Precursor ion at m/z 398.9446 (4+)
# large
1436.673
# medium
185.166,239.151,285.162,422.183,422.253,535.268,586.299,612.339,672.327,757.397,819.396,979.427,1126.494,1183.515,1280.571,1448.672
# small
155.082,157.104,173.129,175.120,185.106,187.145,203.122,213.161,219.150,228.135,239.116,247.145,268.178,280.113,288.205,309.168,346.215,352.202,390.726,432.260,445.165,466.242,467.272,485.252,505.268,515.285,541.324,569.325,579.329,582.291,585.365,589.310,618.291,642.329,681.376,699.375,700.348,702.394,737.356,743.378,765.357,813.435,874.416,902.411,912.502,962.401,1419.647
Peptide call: [Carbamidomethyl]-VRPGFC[Carbamidomethyl]FHLC[Carbamidomethyl]SR
Probability correct: 75%
Alternative assignments: none of these 25%
Measured neutral mass: 1591.749 Da
Peak annotations: 155.082 = internal PG; 157.104 = b2^2+; 175.120 = y1; 422.183 = y3; 445.165 = internal C[Carbamidomethyl]FH; 467.272 = b4; 535.268 = y4; 586.299 = b9^2+; 672.327 = y5; 819.396 = y6; 962.401 = y7-NH3; 979.427 = y7; 1126.494 = y8; 1183.515 = y9; 1280.571 = y10; 1419.647 = y11-NH3; 1436.673 = y11

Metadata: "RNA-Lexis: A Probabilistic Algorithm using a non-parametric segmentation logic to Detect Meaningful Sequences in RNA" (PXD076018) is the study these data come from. Source organism: Homo sapiens. Peptides were produced with trypsin as the protease. Spectra were acquired on Orbitrap Exploris 480. Note that fragments of known charge are reported as if singly charged.